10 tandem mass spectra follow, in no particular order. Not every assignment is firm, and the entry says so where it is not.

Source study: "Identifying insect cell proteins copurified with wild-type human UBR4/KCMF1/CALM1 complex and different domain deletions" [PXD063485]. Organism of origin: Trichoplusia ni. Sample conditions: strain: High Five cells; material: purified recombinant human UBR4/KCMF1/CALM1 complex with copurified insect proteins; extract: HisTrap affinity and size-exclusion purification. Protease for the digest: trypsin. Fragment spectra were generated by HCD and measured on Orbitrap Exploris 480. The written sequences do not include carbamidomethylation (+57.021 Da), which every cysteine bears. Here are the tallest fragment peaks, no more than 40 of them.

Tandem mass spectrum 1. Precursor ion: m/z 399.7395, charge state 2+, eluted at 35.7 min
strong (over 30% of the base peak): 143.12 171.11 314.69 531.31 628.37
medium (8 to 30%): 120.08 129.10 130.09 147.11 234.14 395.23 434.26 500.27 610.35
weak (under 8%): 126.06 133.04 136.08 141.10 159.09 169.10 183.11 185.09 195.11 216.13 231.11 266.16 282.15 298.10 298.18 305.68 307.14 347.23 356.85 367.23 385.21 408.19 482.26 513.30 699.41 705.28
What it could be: {"VAPPSISK": "99%"}
Chemical formula: C36H63N9O11
Precursor error: -0.3 ppm
Share of listed intensity explained: 85%
Residues whose order the peaks leave open: none
Fragment matches: 314.69 is y6²⁺; 628.37 is y6; 531.31 is y5; 143.12 is a2; 171.11 is b2; 129.10 is y1-H2O; 147.11 is y1; 234.14 is y2; 130.09 is y1-NH3; 395.23 is internal PPSI; 610.35 is y6-H2O; 434.26 is y4; 266.16 is y5²⁺; 482.26 is internal PPSIS; 699.41 is y7; 282.15 is internal PPS; 141.10 is internal AP-CO; 513.30 is y5-H2O; 385.21 is internal PSIS; 298.18 is internal PSI; 347.23 is y3; 185.09 is internal PS; 305.68 is y6-H2O²⁺; 169.10 is internal AP; 216.13 is y2-H2O; 195.11 is internal PP

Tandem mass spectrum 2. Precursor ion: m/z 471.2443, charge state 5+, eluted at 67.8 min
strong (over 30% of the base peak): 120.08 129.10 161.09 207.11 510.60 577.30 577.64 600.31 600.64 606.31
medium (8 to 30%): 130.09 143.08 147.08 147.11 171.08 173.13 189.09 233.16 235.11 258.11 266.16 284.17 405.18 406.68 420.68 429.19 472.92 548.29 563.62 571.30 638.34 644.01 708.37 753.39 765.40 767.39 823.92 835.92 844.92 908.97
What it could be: {"TSSFLSSLNPSRWGRSPHAHK": "90%"}
Chemical formula: C103H158N34O30
Precursor error: -1.4 ppm
Share of listed intensity explained: 69%
Residues whose order the peaks leave open: T1-S2, S3-F4, P10-A19
Fragment matches: 606.31 is y16³⁺; 207.11 is internal SF-CO; 120.08 is immonium F; 161.09 is a2; 577.64 is y15³⁺+i; 129.10 is y1-H2O; 577.30 is y15³⁺; 510.60 is y13³⁺; 644.01 is y17³⁺; 147.11 is y1; 548.29 is y14³⁺; 189.09 is b2; 908.97 is y16²⁺; 258.11 is b3-H2O; 708.37 is y12²⁺; 130.09 is y1-NH3; 235.11 is internal SF; 405.18 is b4-H2O; 284.17 is y2; 171.08 is b2-H2O; 765.40 is y13²⁺; 266.16 is y2-H2O

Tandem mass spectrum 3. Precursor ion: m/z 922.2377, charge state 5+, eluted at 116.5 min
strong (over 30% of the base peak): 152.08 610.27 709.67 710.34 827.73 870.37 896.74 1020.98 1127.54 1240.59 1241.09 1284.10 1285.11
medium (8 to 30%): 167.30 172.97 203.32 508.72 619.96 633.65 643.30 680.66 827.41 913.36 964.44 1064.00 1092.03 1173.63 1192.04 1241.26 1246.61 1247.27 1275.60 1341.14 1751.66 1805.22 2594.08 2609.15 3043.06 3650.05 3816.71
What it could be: no confident match

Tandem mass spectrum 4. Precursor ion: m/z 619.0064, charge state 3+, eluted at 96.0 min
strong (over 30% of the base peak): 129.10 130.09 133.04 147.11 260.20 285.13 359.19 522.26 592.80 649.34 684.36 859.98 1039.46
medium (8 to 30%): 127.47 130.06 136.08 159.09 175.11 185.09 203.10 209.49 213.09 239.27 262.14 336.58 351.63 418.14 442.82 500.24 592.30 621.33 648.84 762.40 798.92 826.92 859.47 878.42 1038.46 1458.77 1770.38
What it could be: {"HFNELRSDLALALDLK": "98%"}
Chemical formula: C83H135N23O25
Precursor error: -1.4 ppm
Share of listed intensity explained: 41%
Residues whose order the peaks leave open: N3-D8, L9-A10, L13-D14
Fragment matches: 129.10 is y1-H2O; 130.09 is y1-NH3; 147.11 is y1; 260.20 is y2; 649.34 is b11²⁺+i; 684.36 is b12²⁺; 859.98 is y15²⁺+i; 285.13 is b2; 648.84 is b11²⁺; 592.30 is b10²⁺; 859.47 is y15²⁺; 500.24 is b8²⁺

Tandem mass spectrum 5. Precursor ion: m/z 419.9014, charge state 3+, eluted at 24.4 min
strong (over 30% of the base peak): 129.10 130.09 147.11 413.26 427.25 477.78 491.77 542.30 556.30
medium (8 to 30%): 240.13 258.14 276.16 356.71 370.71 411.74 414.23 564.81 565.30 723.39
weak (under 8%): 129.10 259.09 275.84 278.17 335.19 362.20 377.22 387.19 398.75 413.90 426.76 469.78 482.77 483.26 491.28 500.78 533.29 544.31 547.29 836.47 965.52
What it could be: {"ERLRNAIEEK": "98%"}
Chemical formula: C52H92N18O18
Precursor error: -1.1 ppm
Share of listed intensity explained: 70%
Residues whose order the peaks leave open: E1-R4
Fragment matches: 491.77 is b8²⁺; 129.10 is y1-H2O; 556.30 is b9²⁺; 477.78 is y8-H2O²⁺; 130.09 is y1-NH3; 427.25 is b7²⁺; 147.11 is y1; 370.71 is b6²⁺; 258.14 is y2-H2O; 723.39 is b6-NH3; 276.16 is y2; 414.23 is parent-NH3³⁺; 547.29 is b9-H2O²⁺; 413.90 is parent-H2O³⁺; 836.47 is b7-NH3; 362.20 is b6-NH3²⁺; 483.26 is b8-NH3²⁺; 278.17 is b4²⁺; 482.77 is b8-H2O²⁺; 335.19 is b5²⁺; 387.19 is y3-H2O; 965.52 is b8-NH3; 259.09 is internal EE

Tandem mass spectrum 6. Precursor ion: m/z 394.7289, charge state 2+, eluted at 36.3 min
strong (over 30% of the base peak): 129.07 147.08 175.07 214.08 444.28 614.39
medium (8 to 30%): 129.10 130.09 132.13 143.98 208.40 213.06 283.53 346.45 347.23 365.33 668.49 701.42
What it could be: {"SSGLPTVK": "85%", "other": "15%"}
Chemical formula: C34H61N9O12
Precursor error: -0.9 ppm
Share of listed intensity explained: 73%
Residues whose order the peaks leave open: G3-L4, T6-K8
Fragment matches: 444.28 is y4; 147.08 is a2; 614.39 is y6; 175.07 is b2; 214.08 is b3-H2O; 347.23 is y3; 129.10 is y1-H2O; 701.42 is y7; 130.09 is y1-NH3

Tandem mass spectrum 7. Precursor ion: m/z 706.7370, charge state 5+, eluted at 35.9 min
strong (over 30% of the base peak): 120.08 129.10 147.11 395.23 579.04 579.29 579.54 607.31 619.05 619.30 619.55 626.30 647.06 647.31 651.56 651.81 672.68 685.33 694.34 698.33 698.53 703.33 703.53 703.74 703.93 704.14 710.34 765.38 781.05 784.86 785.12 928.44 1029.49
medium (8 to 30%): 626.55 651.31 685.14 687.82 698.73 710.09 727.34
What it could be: {"LRRHVRCHTGERPYQCPHCTYASPDTFK": "90%"}
Chemical formula: C150H229N51O43S3
Precursor error: +0.7 ppm
Share of listed intensity explained: 40%
Residues whose order the peaks leave open: L1-H18, P24-D25, T26-F27
Fragment matches: 703.74 is parent-NH3⁵⁺+2i; 703.53 is parent-NH3⁵⁺+i; 781.05 is b18³⁺; 703.33 is parent-NH3⁵⁺; 703.93 is parent-NH3⁵⁺+3i; 765.38 is y7; 1029.49 is y9; 147.11 is y1; 120.08 is immonium F; 395.23 is y3; 129.10 is y1-H2O; 928.44 is y8; 694.34 is y6; 607.31 is y5

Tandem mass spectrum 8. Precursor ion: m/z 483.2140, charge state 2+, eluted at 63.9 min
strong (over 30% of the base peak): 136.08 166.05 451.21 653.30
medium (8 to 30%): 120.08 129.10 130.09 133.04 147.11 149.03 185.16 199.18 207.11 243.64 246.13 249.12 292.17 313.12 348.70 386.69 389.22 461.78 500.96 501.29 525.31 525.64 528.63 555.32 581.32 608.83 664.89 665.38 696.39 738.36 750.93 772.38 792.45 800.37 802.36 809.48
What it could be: unassigned

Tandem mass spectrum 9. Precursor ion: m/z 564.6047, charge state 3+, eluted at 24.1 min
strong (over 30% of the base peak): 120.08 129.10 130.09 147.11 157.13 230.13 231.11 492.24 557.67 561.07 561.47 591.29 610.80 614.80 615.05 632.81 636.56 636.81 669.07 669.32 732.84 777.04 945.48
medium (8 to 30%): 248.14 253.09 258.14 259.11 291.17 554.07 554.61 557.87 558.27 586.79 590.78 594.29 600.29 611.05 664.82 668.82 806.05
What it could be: none found

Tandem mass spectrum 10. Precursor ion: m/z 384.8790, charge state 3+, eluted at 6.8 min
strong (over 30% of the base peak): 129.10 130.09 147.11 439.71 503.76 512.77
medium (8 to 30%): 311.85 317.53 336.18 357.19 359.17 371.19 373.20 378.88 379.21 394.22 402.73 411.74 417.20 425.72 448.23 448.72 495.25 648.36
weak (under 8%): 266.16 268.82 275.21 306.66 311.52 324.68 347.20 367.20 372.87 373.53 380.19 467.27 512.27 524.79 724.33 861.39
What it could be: unidentified